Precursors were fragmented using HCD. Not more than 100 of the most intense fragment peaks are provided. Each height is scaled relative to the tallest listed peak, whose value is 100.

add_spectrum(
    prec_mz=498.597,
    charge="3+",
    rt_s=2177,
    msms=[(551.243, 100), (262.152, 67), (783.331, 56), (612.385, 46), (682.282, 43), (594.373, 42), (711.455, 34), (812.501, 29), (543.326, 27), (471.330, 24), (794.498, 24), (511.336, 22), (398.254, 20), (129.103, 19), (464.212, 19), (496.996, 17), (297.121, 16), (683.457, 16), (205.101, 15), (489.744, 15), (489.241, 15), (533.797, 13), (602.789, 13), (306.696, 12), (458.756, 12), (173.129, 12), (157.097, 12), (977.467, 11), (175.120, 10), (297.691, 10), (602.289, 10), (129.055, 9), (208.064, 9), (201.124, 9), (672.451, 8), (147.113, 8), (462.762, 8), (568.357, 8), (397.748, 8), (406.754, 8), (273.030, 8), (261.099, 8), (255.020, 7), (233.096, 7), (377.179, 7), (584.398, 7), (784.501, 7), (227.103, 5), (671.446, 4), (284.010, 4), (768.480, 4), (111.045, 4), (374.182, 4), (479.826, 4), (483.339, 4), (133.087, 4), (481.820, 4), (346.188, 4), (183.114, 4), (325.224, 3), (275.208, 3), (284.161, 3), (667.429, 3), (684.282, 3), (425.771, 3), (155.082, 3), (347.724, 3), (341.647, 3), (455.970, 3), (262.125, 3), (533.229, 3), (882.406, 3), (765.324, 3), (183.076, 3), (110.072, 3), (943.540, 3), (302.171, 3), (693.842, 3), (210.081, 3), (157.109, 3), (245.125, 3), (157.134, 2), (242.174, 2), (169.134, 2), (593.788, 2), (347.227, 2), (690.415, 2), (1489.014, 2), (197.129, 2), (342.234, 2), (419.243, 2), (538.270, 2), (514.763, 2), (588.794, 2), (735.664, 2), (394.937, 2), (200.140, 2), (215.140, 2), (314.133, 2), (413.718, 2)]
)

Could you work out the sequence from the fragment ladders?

Precursor: m/z 498.597; charge: 3+; neutral mass: 1492.769 Da.

y ions, from the C-terminus, starting at water plus a proton (19.018):
y1 175.120: +156.102 = R
y2 262.152: +87.032 = S
y3 377.179: +115.027 = D
y4 464.212: +87.033 = S
y5 551.243: +87.031 = S
y6 682.282: +131.039 = M
y7 783.331: +101.049 = T
y8 882.406: +99.075 = V
Last y ion to whole peptide (MH+): 611.37 = an unassigned stretch

The b-ion series, read from the N-terminus, with a start of 1.007 (one proton):
b ion 398.254: +397.247 = an unassigned stretch
b ion 511.336: +113.082 = L/I
b ion 612.385: +101.049 = T
b ion 711.455: +99.070 = V
b ion 812.501: +101.046 = T
b ion 943.540: +131.039 = M

Together the steps give [397.247 Da]LTVTMSSDSR, with each open stretch written as its mass. Read L as L or I.

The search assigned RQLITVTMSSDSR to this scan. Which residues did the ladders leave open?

Gap 397.247 -> RQL (397.244)
Peptide mass: 1492.767 Da (calculated).

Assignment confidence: secure
Matched peaks: {"y1": 175.12, "y2": 262.15, "y3": 377.18, "y4": 464.21, "y5": 551.24, "y6": 682.28, "y6²⁺": 341.65, "y7": 783.33, "y8": 882.41, "b3": 398.25, "b4": 511.34, "b5": 612.39, "b5²⁺": 306.70, "b6": 711.46, "b7": 812.50, "b7²⁺": 406.75, "b8": 943.54, "y1-H2O": 157.11, "y2-NH3": 245.13, "y5-H2O": 533.23, "y7-H2O": 765.32, "b5-H2O": 594.37, "b5-H2O²⁺": 297.69, "b6-H2O²⁺": 347.23, "b7-H2O": 794.50, "b7-H2O²⁺": 397.75, "a4": 483.34, "a6": 683.46, "a7": 784.50, "int. TV-CO": 173.13, "int. TV-H2O": 183.11, "int. IT-H2O": 197.13, "int. TV": 201.12, "int. TM-CO": 205.10, "int. IT": 215.14, "int. TM": 233.10, "int. TVT-H2O": 284.16, "int. TVT": 302.17}